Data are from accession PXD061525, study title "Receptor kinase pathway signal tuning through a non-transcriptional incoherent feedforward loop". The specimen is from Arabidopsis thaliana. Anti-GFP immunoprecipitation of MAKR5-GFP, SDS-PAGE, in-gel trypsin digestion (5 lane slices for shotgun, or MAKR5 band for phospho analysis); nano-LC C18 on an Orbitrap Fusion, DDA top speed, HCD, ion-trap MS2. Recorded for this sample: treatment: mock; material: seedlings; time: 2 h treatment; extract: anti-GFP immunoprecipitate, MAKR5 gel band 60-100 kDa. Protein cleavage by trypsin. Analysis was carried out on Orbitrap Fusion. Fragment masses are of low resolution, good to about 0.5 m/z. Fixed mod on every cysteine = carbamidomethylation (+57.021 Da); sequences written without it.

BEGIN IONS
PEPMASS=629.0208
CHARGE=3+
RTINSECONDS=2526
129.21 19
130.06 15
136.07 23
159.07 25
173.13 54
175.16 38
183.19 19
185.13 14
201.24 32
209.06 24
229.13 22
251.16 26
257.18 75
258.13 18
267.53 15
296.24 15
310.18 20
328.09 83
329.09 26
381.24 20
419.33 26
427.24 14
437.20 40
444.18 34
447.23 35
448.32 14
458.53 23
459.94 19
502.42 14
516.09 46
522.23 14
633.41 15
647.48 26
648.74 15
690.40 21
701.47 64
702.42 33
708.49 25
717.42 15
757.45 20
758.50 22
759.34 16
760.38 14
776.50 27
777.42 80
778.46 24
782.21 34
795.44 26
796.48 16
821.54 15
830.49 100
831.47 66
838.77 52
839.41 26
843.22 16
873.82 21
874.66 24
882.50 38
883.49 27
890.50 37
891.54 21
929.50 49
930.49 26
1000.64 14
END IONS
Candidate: HLSVPLENLSSTLIAYK, 99%
Mods: none | Theoretical neutral mass: 1884.0357 Da | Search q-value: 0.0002
Interpreted peaks:
* 437.20 = b4
* 882.50 = y8
* 890.50 = b8
* 883.49 = y8 isotope
* 776.50 = b7
* 419.33 = b4-H2O
* 795.44 = y7
* 647.48 = b6
* 251.16 = b2
* 708.49 = y6
* 874.66 = y16++
* 136.07 = imm Y
* 758.50 = b7-H2O
* 690.40 = y6-H2O
* 891.54 = b8 isotope
* 310.18 = y2
* 381.24 = y3
* 796.48 = y7 isotope
* 502.42 = b9++